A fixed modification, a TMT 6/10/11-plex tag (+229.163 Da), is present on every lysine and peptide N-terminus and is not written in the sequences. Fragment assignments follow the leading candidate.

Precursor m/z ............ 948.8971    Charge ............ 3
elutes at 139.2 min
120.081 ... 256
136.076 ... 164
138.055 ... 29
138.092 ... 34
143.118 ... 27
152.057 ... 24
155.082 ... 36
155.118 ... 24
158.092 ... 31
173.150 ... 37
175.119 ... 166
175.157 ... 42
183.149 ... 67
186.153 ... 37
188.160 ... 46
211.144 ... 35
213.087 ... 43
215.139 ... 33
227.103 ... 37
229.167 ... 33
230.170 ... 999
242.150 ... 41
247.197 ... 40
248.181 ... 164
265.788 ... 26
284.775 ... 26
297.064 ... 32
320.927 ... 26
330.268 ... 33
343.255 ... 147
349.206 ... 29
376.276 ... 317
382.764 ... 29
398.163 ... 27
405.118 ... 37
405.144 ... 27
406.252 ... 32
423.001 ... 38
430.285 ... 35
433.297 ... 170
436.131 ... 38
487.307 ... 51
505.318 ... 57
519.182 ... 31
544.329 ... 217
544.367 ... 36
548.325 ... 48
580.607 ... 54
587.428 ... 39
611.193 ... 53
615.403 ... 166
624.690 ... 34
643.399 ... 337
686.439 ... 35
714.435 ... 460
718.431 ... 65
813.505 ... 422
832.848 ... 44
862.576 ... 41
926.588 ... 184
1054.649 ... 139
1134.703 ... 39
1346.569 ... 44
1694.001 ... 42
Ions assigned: 230.17 = whole tag; 242.15 = internal-IQ; 343.26 = b1; 376.28 = y1; 430.29 = b2; 487.31 = b3; 505.32 = y2; 544.33 = b4; 615.40 = a5; 643.40 = b5; 686.44 = a6; 714.44 = b6; 718.43 = y8 2+; 813.51 = b7; 862.58 = y3; 926.59 = b8; 1054.65 = b9
What it could be:
#1 LSGGVAVIQVGAQTETELKEK: near certain, 99%
PTMs: only the fixed ones | Chemical formula: C117[13C]12H221N28[15N]3O39 | Calculated mass: 2843.6577 Da | Matched intensity: 60% | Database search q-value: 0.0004 | Precursor neutral mass: 2843.669 Da

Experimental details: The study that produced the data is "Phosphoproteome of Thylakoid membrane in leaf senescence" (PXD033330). Species of origin: Arabidopsis thaliana. Proteins were subjected to digestion with trypsin. Tandem mass spectra were obtained on Q Exactive.